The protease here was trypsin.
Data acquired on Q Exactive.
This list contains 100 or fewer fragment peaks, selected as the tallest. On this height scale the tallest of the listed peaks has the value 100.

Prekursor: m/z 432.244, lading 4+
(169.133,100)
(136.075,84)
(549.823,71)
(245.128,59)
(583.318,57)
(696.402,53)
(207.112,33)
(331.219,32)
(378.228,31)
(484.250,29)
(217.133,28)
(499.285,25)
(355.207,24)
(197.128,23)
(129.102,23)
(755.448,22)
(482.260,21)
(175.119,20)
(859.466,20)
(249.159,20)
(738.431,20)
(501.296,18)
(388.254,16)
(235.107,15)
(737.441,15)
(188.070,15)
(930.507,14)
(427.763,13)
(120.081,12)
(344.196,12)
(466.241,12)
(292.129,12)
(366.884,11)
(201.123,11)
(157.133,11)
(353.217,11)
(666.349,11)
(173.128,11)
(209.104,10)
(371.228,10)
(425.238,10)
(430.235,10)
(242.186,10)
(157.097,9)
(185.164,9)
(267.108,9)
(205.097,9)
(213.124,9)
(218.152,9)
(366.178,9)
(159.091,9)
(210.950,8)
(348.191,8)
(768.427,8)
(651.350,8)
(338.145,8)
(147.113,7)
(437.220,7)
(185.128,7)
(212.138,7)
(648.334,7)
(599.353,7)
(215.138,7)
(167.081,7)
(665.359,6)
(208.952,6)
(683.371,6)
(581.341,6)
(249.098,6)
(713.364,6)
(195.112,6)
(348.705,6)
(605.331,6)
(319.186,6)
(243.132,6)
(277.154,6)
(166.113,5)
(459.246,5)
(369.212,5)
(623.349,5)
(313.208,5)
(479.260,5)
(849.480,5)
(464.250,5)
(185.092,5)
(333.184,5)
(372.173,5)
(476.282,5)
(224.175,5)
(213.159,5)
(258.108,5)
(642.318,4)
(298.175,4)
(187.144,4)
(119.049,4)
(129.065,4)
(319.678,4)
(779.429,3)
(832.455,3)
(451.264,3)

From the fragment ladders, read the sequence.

Neutral mass 1724.947 Da (precursor m/z 432.244, 4+).

From the C-terminus, the y series, with water plus one proton (19.018) as its origin:
y1 147.113: +128.095 = K
y2 218.152: +71.039 = A
y3 355.207: +137.055 = H
y4 484.250: +129.043 = E
y5 583.318: +99.068 = V
y6 696.402: +113.084 = L/I
y7 859.466: +163.064 = Y
y8 930.507: +71.041 = A
From the last y ion to the whole peptide (MH+): 795.45 = an unassigned stretch

b series read N-terminus first; origin at a proton (1.007):
b2 242.186: +241.179 = tentatively K + L/I, order unknown
b3 371.228: +129.042 = E
b4 499.285: +128.057 = Q
b6 683.371: +184.086 = tentatively P + S, order unknown

Joining the ladders at b 683.371 and y 930.507: 113.08 = L/I

What the steps support is [gap 241.179]EQ[gap 184.086]LAYLVEHAK; they leave the rest open. Leu and Ile weigh the same, so both are written L.

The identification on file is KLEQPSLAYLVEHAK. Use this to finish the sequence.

The gap of 241.179 is KL, calculated 241.179.
The gap of 184.086 is PS, calculated 184.085.
The peptide's calculated mass is 1724.946 Da.

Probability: 0.99
Annotation: y1-H2O at 129.102, imm. Y at 136.075, y1 at 147.113, y5^3+ at 195.112, y2-NH3 at 201.123, y2 at 218.152, b2-H2O at 224.175, b2 at 242.186, internal-PSL at 298.175, b6-H2O^2+ at 333.184, internal-EHA at 338.145, internal-LAY at 348.191, y6^2+ at 348.705, b3-H2O at 353.217, y3 at 355.207, internal-VEH at 366.178, internal-PSLA at 369.212, b3 at 371.228, y7^2+ at 430.235, y4-H2O at 466.241, internal-LVEH at 479.260, b4-NH3 at 482.260, y4 at 484.250, b4 at 499.285, y5 at 583.318, y11-H2O^2+ at 605.331, b6-H2O at 665.359, b6-NH3 at 666.349, b6 at 683.371, y6 at 696.402, b7-NH3 at 779.429, b8-H2O at 849.480, y7 at 859.466, y8 at 930.507